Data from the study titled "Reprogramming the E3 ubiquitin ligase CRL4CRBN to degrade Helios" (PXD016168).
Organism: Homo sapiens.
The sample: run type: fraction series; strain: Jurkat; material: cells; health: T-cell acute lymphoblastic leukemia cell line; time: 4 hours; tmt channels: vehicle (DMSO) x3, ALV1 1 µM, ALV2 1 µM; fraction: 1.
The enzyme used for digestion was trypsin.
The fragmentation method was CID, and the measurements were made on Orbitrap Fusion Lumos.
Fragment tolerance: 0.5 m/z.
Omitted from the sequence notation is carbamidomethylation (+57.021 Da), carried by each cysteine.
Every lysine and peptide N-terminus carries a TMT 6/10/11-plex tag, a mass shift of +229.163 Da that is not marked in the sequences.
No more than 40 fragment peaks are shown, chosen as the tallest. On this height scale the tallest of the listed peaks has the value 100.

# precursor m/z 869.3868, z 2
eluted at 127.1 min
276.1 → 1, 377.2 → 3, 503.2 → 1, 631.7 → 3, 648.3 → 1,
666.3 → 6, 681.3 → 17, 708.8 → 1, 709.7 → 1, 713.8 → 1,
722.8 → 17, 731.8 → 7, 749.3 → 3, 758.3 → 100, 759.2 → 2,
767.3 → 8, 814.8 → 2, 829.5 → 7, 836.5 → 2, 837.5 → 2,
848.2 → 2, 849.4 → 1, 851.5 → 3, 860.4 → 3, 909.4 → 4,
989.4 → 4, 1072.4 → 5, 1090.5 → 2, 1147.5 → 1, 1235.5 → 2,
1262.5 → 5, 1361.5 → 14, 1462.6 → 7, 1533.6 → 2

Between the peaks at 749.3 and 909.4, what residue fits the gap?
Here the gap is 160.1, a match for cysteine (C) with carbamidomethylation with its residue mass of 160.0.

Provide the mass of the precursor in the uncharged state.
The m/z less the proton mass (1.00728), all multiplied by 2, is 1736.759 Da.

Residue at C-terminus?
Tryptophan, W.

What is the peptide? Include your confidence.
SDAYYCTGDVTAW (99%)

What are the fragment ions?
276.1 (y2), 377.2 (y3), 503.2 (b3), 666.3 (b4), 749.3 (y7), 829.5 (b5), 860.4 (precursor-H2O++), 909.4 (y8), 989.4 (b6), 1090.5 (b7), 1147.5 (b8), 1235.5 (y10), 1262.5 (b9), 1361.5 (b10), 1462.6 (b11), 1533.6 (b12)

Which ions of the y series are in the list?
y2, y3, y7, y8 and y10.

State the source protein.
Poly [ADP-ribose] polymerase 1 (PARP1, P09874), residues 306 to 318.